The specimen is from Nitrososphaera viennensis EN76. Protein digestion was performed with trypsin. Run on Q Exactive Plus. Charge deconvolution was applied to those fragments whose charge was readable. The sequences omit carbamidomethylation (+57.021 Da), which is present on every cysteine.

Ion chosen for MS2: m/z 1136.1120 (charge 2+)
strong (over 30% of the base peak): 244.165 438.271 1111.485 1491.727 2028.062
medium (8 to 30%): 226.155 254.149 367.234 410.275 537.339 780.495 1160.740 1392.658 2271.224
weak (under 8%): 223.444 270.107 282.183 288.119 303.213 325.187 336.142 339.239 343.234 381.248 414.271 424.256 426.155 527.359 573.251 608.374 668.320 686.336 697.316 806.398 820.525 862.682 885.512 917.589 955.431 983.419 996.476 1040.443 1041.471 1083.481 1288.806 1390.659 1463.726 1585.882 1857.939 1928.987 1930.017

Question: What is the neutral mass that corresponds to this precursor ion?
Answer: 2270.209 Da [(m/z − 1.00728) × 2].

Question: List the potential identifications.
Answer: DTAVDALCHGAPLAVPGVIAVPK - 99%

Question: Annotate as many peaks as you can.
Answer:
- 226.155: y2-H2O
- 244.165: y2
- 254.149: int(VPG)
- 270.107: b3-H2O
- 282.183: int(APL)
- 288.119: b3
- 325.187: int(AVPG)
- 343.234: y3
- 367.234: int(PGVI)
- 381.248: int(PLAV)
- 414.271: y4
- 426.155: int(CHGA)
- 438.271: int(PGVIA)
- 527.359: y5
- 537.339: int(PGVIAV)
- 573.251: b6
- 668.320: b7-H2O
- 686.336: b7
- 780.495: y8
- 885.512: y18++
- 955.431: a9
- 983.419: b9
- 1040.443: b10
- 1111.485: b11
- 1160.740: y12
- 1288.806: y14
- 1392.658: b14
- 1463.726: a15
- 1491.727: b15
- 1585.882: y16
- 1857.939: b19
- 1928.987: b20
- 2028.062: b21
- 2271.224: prec

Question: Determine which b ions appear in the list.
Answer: b3, b6, b7, b9, b10, b11, b14, b15, b19, b20 and b21.

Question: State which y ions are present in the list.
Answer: y2, y3, y4, y5, y8, y12, y14, y16 and y18.

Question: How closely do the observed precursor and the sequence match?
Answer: The theoretical m/z is 1136.1119, which gives an error of +0.1 ppm.